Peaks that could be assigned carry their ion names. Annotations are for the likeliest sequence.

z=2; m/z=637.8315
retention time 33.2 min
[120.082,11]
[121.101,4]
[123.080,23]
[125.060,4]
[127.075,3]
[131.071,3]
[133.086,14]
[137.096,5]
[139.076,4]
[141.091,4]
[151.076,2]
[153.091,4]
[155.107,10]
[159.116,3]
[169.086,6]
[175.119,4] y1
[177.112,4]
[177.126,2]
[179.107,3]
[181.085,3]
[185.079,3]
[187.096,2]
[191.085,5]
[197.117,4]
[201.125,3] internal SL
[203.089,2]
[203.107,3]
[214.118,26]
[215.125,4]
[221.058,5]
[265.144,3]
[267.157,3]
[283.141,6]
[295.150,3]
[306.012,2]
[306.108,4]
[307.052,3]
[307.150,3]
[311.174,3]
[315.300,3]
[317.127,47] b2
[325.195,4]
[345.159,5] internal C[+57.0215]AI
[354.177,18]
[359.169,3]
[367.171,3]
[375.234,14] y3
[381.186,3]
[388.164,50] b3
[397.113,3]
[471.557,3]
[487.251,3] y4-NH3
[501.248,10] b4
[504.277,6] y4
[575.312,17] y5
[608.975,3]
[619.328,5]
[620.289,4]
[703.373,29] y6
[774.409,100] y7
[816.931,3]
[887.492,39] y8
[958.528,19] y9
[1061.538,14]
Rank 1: [+43.0058]-LC[+57.0215]AIAQAESLR (0.99)
Modified residues: carbamylation on the N-terminus and carbamidomethylation on C2
Chemical formula: C52H91N17O18S
Error: +2.8 ppm
Share of listed intensity explained: 56%
Protein match: Small ribosomal subunit protein uS3 (RPS3, P23396)
Position in protein: 96-106
Organism: Homo sapiens
Precursor neutral mass: 1273.648 Da
Residues whose order the peaks leave open: L1-C2, S9-L10

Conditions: The sample was prepared from Homo sapiens. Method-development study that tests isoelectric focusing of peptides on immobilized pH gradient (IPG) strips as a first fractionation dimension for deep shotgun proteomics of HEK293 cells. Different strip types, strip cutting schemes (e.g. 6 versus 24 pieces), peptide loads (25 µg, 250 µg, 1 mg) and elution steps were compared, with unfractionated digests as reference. Which fragmentation method? HCD.